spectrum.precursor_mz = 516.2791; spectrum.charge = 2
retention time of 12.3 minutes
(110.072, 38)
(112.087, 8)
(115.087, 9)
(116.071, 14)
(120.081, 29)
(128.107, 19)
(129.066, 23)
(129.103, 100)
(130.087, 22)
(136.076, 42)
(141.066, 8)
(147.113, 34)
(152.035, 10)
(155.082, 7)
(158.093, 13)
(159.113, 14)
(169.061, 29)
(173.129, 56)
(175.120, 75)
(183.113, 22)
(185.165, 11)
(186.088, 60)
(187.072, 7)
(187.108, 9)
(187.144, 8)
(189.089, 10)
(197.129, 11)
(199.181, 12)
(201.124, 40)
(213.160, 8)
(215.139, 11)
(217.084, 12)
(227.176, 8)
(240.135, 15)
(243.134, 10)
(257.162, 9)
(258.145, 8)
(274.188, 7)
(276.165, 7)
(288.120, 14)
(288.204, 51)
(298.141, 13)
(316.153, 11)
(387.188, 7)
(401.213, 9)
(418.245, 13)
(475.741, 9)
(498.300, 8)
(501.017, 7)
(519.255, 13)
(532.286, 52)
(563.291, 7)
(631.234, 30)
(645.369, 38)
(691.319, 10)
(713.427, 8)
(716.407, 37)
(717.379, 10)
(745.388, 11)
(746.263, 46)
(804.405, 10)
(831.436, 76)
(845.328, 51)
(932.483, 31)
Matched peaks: {"418.25": "y4", "532.29": "y5", "645.37": "y6", "716.41": "y7", "831.44": "y8", "932.48": "y9", "201.12": "b2", "316.15": "b3", "387.19": "b4", "401.21": "y4-NH3", "183.11": "b2-H2O", "298.14": "b3-H2O", "173.13": "a2", "288.12": "internal TDA", "112.09": "Imm-R-NH3"}
Sequence: VTDALNATRA
ID confidence: 0.99
Other candidates: none in contention
PTMs: none; Chemical formula: C42H74N14O16; Error: +2.8 ppm; Protein match: 60 kDa heat shock protein, mitochondrial (HSPD1, P10809); Taxon: Homo sapiens; Peptide ends: one end was not made by the enzyme; Stretches of unproven order: A7-A10

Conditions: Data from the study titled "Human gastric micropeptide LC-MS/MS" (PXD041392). The biological material was derived from Homo sapiens. Peptides were generated by digestion with trypsin. The experiment used Orbitrap Fusion Lumos as its mass spectrometer.